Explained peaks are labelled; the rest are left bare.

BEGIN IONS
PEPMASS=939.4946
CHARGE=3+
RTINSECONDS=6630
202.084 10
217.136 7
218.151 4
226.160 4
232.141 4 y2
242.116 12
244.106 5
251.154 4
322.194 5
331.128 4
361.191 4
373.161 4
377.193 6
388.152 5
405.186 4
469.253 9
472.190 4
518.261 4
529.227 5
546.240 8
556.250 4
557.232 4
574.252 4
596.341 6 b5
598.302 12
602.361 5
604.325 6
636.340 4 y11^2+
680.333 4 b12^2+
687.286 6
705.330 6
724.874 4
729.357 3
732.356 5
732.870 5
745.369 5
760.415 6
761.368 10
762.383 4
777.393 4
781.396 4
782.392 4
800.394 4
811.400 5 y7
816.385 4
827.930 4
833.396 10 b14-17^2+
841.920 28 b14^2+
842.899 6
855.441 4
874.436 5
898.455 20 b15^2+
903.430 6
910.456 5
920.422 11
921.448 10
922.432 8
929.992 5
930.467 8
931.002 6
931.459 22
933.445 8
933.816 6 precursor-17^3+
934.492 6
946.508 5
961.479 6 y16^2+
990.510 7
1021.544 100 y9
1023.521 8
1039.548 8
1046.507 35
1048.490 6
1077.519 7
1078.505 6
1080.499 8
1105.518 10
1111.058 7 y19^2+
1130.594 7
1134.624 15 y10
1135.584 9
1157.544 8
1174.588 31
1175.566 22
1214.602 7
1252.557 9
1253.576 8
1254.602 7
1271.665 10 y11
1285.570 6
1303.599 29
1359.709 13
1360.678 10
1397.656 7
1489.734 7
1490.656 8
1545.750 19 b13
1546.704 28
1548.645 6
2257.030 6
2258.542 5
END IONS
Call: KPEIQPSDTSYLWHIPLSYVTEGR (0.90)
PTMs: none
Formula: C129H194N32O39
Theoretical neutral mass: 2815.4181 Da
Intensity explained: 27%
Bond coverage: 8 of 23
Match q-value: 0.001
From protein: Leucyl-cystinyl aminopeptidase (LNPEP, Q9UIQ6)
Position in protein: 640-663
Observed mass: 2815.462 Da
Residues whose order the peaks leave open: K1-Q5, P6-D8, T9-L12, P16-L17, S18-E22, G23-R24

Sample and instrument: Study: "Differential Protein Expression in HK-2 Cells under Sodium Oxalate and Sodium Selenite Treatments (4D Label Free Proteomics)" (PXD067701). The origin of the sample is Homo sapiens. Sample details: strain: HK-2; material: cells. The peptides result from digestion with trypsin. Fragment spectra were generated by HCD and measured on Q Exactive.